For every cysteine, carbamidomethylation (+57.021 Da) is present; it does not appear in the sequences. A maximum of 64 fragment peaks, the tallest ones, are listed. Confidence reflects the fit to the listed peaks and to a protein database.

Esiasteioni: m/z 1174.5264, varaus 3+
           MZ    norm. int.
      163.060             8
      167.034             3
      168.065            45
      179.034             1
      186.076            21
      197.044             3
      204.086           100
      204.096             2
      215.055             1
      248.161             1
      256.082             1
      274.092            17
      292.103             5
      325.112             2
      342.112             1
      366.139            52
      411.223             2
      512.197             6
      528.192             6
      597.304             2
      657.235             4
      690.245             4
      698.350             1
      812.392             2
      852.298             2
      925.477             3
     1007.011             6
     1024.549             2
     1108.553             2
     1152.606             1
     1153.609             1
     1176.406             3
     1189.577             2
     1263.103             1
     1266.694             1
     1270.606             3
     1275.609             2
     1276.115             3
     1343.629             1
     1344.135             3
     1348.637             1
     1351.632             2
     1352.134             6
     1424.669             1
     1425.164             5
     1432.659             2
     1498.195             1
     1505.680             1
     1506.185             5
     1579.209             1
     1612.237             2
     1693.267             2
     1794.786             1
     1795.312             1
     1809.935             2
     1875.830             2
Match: LNDTTLQVLNTWYTK, glycosylated (about 1712 Da of glycan, composition uncertain)
Match confidence: highly likely, 90%
Interpreted peaks:
248.161 y2
411.223 y3
597.304 y4
698.350 y5
812.392 y6
925.477 y7
1024.549 y8
1152.606 y9
168.065 oxonium HexNAc-2H2O
186.076 oxonium HexNAc-H2O
204.086 oxonium HexNAc
366.139 oxonium HexHexNAc
512.197 oxonium HexHexNAcFuc
528.192 oxonium Hex2HexNAc
1007.011 Y1++
1108.553 Y2++
1189.577 Y3++
1270.606 Y4++
1351.632 Y5++
1809.935 Y0
1153.609 y9 isotope
1352.134 Y5++ isotope

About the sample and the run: Proteolysis was carried out with trypsin. For these spectra the fragmentation method was HCD.